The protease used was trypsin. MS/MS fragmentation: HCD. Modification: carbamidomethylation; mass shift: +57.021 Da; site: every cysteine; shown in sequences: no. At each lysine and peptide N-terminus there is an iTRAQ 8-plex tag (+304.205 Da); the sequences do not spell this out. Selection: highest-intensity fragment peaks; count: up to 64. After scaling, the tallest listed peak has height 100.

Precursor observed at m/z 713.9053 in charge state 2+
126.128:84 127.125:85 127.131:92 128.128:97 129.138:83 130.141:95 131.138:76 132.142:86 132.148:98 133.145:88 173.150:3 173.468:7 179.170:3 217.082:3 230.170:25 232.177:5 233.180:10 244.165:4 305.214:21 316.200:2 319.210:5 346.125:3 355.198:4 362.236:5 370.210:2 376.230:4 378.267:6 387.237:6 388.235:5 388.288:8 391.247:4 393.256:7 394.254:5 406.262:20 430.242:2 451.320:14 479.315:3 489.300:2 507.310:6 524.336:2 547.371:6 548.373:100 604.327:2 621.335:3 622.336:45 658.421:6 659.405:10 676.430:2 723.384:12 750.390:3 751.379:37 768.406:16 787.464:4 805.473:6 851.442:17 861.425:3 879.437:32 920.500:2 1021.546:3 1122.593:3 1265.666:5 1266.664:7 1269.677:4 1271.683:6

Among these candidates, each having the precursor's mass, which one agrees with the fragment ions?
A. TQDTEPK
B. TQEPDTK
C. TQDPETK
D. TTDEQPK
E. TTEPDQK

Answer: D

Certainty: 0.99
What each peak is:
- 305.214: intact tag
- 346.125: internal TDE
- 378.267: a1+
- 406.262: b1+
- 451.320: y1+
- 479.315: a2+
- 489.300: b2-H2O+
- 507.310: b2+
- 548.373: y2+
- 604.327: b3-H2O+
- 622.336: b3+
- 658.421: y3-H2O+
- 659.405: y3-NH3+
- 676.430: y3+
- 723.384: a4+
- 751.379: b4+
- 787.464: y4-H2O+
- 805.473: y4+
- 851.442: a5+
- 861.425: b5-H2O+
- 879.437: b5+
- 920.500: y5+
- 1021.546: y6+